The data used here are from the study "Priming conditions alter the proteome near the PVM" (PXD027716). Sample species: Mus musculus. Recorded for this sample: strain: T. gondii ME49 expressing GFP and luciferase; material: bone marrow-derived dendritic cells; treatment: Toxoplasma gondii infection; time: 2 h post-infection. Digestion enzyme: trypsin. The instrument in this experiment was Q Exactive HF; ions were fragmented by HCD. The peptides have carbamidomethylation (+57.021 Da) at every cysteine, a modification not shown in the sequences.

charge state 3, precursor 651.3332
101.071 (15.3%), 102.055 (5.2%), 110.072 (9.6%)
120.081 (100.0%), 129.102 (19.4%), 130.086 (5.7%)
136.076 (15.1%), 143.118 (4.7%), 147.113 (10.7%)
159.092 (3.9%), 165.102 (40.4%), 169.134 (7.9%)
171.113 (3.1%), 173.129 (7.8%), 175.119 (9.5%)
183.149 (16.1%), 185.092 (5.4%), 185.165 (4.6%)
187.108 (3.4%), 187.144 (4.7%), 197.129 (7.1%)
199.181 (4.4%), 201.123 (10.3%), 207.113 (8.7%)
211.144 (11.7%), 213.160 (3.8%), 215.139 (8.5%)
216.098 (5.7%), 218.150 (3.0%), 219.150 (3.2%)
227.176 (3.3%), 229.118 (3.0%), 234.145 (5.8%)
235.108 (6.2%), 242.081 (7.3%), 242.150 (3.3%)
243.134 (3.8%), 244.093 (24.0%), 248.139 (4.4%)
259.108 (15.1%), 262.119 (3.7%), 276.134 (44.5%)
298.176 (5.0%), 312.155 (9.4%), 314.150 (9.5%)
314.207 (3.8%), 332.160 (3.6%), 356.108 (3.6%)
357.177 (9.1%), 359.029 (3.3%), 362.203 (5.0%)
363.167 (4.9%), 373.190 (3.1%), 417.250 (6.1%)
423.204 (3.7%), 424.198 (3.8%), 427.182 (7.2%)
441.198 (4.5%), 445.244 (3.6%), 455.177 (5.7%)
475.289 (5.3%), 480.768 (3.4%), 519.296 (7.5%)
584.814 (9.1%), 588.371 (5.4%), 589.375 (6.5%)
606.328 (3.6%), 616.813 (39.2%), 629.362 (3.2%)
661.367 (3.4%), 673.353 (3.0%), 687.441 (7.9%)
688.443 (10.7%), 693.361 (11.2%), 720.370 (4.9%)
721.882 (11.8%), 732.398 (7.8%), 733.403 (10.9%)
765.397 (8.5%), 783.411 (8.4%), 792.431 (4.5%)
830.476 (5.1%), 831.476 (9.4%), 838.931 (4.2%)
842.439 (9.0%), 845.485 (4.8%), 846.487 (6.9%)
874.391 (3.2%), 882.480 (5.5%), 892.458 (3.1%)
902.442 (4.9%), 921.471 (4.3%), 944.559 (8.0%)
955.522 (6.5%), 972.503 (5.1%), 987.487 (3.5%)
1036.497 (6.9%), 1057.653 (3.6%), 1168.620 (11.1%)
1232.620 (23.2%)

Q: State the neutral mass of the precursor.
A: The calculation (m/z − 1.00728) × 3 returns 1950.978 Da.

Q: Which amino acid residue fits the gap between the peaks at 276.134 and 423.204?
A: The observed gap, 147.070, agrees with the residue mass of phenylalanine (F), 147.068.

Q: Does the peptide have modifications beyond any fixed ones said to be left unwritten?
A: Yes, report oxidation on M15.

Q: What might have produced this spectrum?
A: FQFSPLPVDEVSSPM(+15.99)KK (confident)

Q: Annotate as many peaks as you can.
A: y1 147.113, y4 519.296, y5 606.328, y6 693.361, y7 792.431, y8 921.471, y9 1036.497, y11 1232.620, y11 2+ 616.813, y12 2+ 673.353, y13 2+ 721.882, y14 2+ 765.397, y15 2+ 838.931, b2 276.134, b3 423.204, b6 720.370, y1-H2O 129.102, y1-NH3 130.086, y6-CH4SO 629.362, y9-CH4SO 972.503, y11-CH4SO 1168.620, y11-CH4SO 2+ 584.814, y14-CH4SO 2+ 733.403, b2-NH3 259.108, a2 248.139, internal-SPL 298.176, internal-PVD 312.155, internal-FSP-H2O 314.150, internal-FSP 332.160, internal-QFS 363.167, internal-PM(+15.99)K 373.190, internal-PVDE 441.198, internal-FSPL 445.244, imm. Q 101.071, imm. E 102.055, imm. F 120.081
Probably mixed in: RQEVISELLVTEAAHVR (3+), giving y1 175.119, y7 783.411, b7 842.439, y8 882.480, b8 955.522